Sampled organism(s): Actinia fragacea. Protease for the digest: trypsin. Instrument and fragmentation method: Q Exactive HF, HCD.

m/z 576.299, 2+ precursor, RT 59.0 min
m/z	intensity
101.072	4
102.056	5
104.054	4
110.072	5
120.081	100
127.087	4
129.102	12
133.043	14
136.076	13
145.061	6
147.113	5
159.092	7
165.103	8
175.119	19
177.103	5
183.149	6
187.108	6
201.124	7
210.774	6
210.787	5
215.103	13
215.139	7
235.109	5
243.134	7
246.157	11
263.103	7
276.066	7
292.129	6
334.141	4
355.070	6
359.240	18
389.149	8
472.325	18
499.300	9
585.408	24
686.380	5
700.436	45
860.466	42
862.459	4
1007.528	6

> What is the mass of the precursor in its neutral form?
Subtract 1.00728 from the m/z and multiply the result by 2: 1150.583 Da.

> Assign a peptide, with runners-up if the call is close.
SGFC[+57.0215]DLILAR
Estimated probability: 99%
Lower-ranked matches: none found

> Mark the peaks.
y1 175.119
y2 246.157
y3 359.240
y4 472.325
y5 585.408
y6 700.436
y7 860.466
y8 1007.528
b2 145.061
b3 292.129
internal C[+57.0215]D 276.066
internal C[+57.0215]DL 389.149
Imm-F 120.081
Imm-C(cam) 133.043

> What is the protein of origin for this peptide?
ornithine carbamoyltransferase (LOC116304249, A0A6P8ISF1, Actinia tenebrosa), residues 147 to 156.